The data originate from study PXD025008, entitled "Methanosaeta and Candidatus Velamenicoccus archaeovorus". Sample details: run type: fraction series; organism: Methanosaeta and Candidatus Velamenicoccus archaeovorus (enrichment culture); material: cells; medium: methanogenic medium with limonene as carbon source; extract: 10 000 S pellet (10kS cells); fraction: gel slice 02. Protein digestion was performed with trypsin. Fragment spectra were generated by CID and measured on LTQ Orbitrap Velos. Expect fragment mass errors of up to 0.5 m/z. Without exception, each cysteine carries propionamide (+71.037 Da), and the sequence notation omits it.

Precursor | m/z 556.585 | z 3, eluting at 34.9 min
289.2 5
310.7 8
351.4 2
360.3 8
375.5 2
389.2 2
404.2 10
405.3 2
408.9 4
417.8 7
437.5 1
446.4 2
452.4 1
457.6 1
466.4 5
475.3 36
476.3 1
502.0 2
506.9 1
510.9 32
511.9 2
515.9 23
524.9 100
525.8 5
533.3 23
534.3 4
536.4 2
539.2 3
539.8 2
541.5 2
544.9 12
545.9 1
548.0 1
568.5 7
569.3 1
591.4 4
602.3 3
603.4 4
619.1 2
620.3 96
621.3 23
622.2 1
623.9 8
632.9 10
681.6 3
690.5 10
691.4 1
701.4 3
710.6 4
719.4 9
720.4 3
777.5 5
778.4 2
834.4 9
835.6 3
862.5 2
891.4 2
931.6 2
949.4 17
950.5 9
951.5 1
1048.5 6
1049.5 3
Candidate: (ac)-MGATEACLMNEEKK
Certainty: 99%
Bonds covered: 5 of 13
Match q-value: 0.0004
Order not shown by the fragments: M1-G2, A3-A6, L8-M9, N10-E11, E12-K14
Labelled peaks: y_3 = 404.2, y_12^2 = 719.4, b_6 = 603.4, b_7^2 = 389.2, b_9^2 = 510.9, b_11^2 = 632.9, y_4 or y_8^2 = 533.3, y_3 13C = 405.3